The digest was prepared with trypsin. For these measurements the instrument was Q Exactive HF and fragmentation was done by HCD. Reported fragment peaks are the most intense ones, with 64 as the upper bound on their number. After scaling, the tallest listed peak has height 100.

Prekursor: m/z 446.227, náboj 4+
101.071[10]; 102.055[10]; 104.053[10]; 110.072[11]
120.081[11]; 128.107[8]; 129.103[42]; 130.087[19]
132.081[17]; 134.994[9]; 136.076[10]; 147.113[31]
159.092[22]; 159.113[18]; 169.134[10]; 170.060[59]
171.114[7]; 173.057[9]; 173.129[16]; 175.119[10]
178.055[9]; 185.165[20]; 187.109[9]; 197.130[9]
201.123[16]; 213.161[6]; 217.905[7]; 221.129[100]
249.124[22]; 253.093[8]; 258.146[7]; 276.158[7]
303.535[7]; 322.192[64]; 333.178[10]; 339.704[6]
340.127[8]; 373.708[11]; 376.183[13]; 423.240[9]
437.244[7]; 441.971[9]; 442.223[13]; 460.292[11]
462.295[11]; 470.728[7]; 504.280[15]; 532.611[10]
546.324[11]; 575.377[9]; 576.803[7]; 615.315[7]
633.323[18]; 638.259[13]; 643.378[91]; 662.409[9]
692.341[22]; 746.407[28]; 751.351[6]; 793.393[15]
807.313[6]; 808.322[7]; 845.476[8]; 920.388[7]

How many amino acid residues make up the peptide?
The peptide is 14 residues long.

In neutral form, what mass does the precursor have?
First m/z − 1.00728, then × 4: 1780.879 Da.

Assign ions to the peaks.
101.071 [immonium Q], 102.055 [immonium E], 110.072 [immonium H], 129.103 [y1-H2O], 130.087 [y1-NH3], 147.113 [y1], 159.092 [immonium W], 340.127 [b5-NH3++], 373.708 [y6++], 376.183 [y3], 423.240 [y7++], 441.971 [p-NH3++++], 442.223 [p-NH3++++ isotope], 504.280 [y4], 532.611 [y13+++], 615.315 [y5-H2O], 633.323 [y5], 746.407 [y6], 807.313 [b6-NH3], 845.476 [y7], 920.388 [b7-NH3]

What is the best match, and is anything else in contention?
* WDHEQQLVLEKNDK 99%

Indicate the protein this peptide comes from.
Peptide ABC transporter substrate-binding protein (KB449_21935, A0ABT6TL90, Cohnella hashimotonis), residues 245 to 258.

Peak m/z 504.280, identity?
mz=504.280; ion=y4; description=the last 4 residues (KNDK), charge 1+